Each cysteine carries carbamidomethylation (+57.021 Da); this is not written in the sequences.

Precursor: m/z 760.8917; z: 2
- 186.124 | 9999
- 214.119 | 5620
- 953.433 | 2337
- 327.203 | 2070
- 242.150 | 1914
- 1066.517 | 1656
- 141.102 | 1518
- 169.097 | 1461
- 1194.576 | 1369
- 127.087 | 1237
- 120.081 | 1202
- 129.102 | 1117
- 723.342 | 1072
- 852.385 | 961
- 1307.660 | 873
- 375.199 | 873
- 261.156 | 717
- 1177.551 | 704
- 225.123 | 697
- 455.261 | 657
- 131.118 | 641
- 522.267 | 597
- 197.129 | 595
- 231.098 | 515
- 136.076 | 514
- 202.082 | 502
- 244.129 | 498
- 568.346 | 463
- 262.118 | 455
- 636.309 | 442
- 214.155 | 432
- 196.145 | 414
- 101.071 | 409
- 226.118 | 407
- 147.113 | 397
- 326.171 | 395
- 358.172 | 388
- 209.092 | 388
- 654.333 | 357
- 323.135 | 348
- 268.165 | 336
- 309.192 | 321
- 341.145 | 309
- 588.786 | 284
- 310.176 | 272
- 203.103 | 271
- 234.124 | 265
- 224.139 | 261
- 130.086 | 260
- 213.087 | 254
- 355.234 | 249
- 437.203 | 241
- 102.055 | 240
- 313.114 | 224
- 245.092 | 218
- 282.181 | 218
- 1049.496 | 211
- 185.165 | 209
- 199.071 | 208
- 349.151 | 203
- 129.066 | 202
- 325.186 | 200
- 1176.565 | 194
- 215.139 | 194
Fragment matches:
m/z 101.071: imm. Q
m/z 102.055: imm. E
m/z 120.081: imm. F
m/z 129.102: y1-H2O
m/z 130.086: y1-NH3
m/z 147.113: y1
m/z 186.124: a2
m/z 197.129: int. LT-H2O
m/z 202.082: int. SN
m/z 203.103: int. TE-CO
m/z 213.087: int. TE-H2O
m/z 214.119: b2
m/z 214.155: int. IQ-CO
m/z 215.139: int. LT
m/z 231.098: int. TE
m/z 234.124: int. NF-CO
m/z 242.150: int. IQ
m/z 244.129: y2-NH3
m/z 261.156: y2
m/z 262.118: int. NF
m/z 309.192: b3-H2O
m/z 310.176: b3-NH3
m/z 327.203: b3
m/z 349.151: int. SNF
m/z 355.234: int. IQL
m/z 358.172: y3-NH3
m/z 375.199: y3
m/z 455.261: b4
m/z 522.267: y4
m/z 568.346: b5
m/z 588.786: y10-H2O++
m/z 636.309: y5
m/z 654.333: y11++
m/z 723.342: y6
m/z 852.385: y7
m/z 953.433: y8
m/z 1049.496: y9-NH3
m/z 1066.517: y9
m/z 1176.565: y10-H2O
m/z 1177.551: y10-NH3
m/z 1194.576: y10
m/z 1307.660: y11
Match: NVIQLTESNFNNK (confidence 99%)
Precursor error: +3.8 ppm
Explained intensity: 80%
Cleavages seen: 11 of 12
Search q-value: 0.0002
Protein: Protein disulfide-isomerase A6 homolog (bma-pdi-6, A0A0H5S7C9)
Protein positions: 22-34

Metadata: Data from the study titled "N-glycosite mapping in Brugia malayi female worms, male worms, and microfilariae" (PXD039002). In terms of species, the sample is from Brugia malayi. Conditions of this sample: material: microfilariae; time: microfilariae; treatment: PNGase F deglycosylation in 18O water; extract: total tryptic peptides (no enrichment). The protein sample was treated with trypsin for digestion. Run on Q Exactive, fragmented with HCD.